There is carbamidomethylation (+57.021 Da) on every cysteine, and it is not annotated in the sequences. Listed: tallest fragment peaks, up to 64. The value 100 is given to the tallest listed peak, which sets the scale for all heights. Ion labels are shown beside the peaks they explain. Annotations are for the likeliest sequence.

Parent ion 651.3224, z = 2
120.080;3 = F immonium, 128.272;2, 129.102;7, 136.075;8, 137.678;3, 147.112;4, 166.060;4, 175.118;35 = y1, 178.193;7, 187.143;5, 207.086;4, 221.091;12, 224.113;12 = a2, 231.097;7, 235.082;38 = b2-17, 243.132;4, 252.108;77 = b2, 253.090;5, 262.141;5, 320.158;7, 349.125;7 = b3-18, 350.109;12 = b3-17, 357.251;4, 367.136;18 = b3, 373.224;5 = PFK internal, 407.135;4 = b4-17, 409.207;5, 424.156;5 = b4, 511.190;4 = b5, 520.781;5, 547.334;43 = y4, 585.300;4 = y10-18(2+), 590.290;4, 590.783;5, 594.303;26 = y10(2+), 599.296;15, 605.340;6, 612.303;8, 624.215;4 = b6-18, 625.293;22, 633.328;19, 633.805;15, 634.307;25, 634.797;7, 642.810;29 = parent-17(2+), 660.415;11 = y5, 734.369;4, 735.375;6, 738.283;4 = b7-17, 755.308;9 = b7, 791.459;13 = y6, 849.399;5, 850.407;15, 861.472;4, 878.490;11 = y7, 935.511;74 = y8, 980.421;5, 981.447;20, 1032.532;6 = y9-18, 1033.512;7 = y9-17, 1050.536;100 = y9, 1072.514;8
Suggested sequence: NHN(+0.98)GSMLPFKR
Certainty: 99%
Matched intensity: 66% | From protein: 1-acyl-sn-glycerol-3-phosphate acyltransferase alpha (AGPAT1, Q99943) | Protein positions: 182-192 | Protein's organism: Homo sapiens | Order not shown by the fragments: P8-K10

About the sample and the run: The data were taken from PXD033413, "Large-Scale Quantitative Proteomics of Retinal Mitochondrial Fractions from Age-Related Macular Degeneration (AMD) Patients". The sample analysed here came from Homo sapiens. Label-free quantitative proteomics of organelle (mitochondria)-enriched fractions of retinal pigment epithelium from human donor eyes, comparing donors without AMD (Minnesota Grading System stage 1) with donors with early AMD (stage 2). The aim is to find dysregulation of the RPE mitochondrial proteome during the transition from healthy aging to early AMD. Proteins were digested with trypsin. Acquired on Orbitrap Fusion Lumos.